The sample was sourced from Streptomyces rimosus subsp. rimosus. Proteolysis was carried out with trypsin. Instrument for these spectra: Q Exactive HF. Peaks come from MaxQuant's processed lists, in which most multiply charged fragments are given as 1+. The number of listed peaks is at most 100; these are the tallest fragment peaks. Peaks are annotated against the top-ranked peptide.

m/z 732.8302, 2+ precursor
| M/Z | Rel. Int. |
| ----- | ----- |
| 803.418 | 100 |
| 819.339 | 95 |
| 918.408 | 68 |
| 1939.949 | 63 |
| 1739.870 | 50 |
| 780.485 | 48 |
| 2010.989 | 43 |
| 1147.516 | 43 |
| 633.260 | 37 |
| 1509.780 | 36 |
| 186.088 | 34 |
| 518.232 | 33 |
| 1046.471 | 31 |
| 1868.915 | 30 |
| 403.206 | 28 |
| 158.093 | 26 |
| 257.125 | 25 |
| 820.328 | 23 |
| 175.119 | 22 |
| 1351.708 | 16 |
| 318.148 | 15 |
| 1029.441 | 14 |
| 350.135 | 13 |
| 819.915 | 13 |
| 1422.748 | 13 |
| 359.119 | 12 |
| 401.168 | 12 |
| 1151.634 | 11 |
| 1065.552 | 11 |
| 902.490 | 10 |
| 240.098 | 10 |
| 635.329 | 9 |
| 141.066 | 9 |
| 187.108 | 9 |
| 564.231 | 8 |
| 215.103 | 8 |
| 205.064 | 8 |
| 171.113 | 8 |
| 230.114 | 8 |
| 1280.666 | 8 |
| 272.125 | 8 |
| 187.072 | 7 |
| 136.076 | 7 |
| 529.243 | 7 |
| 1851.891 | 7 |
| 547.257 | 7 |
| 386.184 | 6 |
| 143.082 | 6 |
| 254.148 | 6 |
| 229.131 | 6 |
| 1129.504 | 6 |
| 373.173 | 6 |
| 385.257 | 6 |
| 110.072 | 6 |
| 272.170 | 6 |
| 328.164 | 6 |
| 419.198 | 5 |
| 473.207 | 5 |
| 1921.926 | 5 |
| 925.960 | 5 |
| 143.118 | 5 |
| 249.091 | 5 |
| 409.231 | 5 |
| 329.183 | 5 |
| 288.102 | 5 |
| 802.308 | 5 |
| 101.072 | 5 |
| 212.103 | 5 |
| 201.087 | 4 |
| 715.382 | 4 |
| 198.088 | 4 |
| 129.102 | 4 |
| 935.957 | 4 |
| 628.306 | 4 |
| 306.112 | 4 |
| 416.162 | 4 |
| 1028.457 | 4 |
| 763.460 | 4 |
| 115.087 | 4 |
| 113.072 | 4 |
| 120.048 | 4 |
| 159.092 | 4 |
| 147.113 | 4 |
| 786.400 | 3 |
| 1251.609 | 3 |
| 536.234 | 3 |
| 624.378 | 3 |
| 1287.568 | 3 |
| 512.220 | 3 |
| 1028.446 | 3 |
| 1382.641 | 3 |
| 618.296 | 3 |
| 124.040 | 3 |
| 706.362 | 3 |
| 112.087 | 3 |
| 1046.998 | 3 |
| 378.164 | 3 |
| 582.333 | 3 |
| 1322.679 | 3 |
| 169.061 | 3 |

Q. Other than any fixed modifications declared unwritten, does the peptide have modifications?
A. Yes, list oxidation on M3.

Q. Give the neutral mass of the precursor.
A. 1463.646 Da; that is (m/z − 1.00728) times 2.

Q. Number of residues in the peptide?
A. It contains 12 residues.

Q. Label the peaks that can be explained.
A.
101.072	immonium Q
112.087	immonium R-17
143.118	a2
158.093	y1-17
159.092	immonium W
171.113	b2
175.119	y1
254.148	b3-64
288.102	internal-GM(+15.99)T-18
306.112	internal-GM(+15.99)T
318.148	b3
329.183	internal-TQV
401.168	y6-18^2
403.206	y3
419.198	b4
518.232	y4
529.243	b5-18
547.257	b5
633.260	y5
802.308	y6-17
819.339	y6
918.408	y7
1028.457	y8-18
1029.441	y8-17
1046.471	y8
1129.504	y9-18
1147.516	y9
1287.568	y11-64

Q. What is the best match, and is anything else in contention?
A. LGM(+15.99)TQVWDDNNR
ID confidence: 0.99

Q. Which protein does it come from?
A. Large ribosomal subunit protein uL3 (rplC, A0ABY3Z5R3), residues 13 to 24.